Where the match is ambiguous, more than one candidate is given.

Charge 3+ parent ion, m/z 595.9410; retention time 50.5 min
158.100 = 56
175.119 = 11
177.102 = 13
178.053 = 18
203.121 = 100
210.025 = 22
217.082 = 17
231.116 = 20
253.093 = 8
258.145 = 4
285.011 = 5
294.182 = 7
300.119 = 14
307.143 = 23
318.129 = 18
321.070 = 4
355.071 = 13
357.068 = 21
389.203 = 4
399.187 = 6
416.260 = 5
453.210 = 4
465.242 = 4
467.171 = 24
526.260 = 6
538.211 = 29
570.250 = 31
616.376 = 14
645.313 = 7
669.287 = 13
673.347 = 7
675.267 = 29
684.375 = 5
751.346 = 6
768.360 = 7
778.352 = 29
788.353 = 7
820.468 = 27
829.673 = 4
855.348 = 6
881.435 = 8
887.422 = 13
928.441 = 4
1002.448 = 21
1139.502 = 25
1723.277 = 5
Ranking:
1. MVSETVHDVLHAC(+57.02)C(+57.02)K	0.99
Modifications: carbamidomethylation on C13 and carbamidomethylation on C14
Chemical formula: C73H120N22O24S3
Theoretical neutral mass: 1784.8008 Da
Neutral mass: 1784.801 Da
Termini: one end was not made by the enzyme
Peak labels: 203.121 is a2, 217.082 is int. SE, 231.116 is b2, 253.093 is int. HD, 300.119 is int. SET-H2O, 307.143 is y2, 318.129 is int. SET, 321.070 is int. C(+57.02)C(+57.02), 453.210 is int. TVHD, 465.242 is int. HDVL, 467.171 is y3, 538.211 is y4, 675.267 is y5, 778.352 is y13(2+), 788.353 is y6, 887.422 is y7, 1002.448 is y8, 1139.502 is y9

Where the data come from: Derived from Salmo salar. Recorded for this sample: material: blood plasma. The sample was digested using trypsin. For these measurements the instrument was Q Exactive.